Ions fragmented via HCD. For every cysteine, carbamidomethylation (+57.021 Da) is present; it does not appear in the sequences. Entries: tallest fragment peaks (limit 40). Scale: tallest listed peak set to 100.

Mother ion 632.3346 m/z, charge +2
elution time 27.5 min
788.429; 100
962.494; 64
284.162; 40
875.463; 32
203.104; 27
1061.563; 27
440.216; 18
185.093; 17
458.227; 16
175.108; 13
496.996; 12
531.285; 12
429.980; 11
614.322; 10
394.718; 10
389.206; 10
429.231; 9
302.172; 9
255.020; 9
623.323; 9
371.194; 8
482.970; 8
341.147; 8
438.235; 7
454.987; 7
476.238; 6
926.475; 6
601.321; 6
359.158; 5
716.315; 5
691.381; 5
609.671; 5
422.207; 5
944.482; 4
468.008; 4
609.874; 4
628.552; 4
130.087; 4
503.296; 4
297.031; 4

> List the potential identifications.
TTVSSPSTSLQR
Est. probability: 99%
Lower-ranked matches: nothing close

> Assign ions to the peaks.
503.296,y4
691.381,y6 +ST
788.429,y7 +P
394.718,y7^2
875.463,y8 +S
438.235,y8^2
962.494,y9 +S
1061.563,y10 +V
531.285,y10^2
203.104,b2 +TT
302.172,b3 +V
389.206,b4 +S
476.238,b5 +S
429.231,y8-H2O^2
944.482,y9-H2O
185.093,b2-H2O
284.162,b3-H2O
371.194,b4-H2O
458.227,b5-H2O
175.108,a2
623.323,parent-H2O^2
359.158,internal SSPS

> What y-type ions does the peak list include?
y4, y6, y7, y8, y9 and y10.

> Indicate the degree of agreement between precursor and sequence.
Since the calculated m/z is 632.3306, the error works out to +6.3 ppm.

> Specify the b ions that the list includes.
b2, b3, b4 and b5.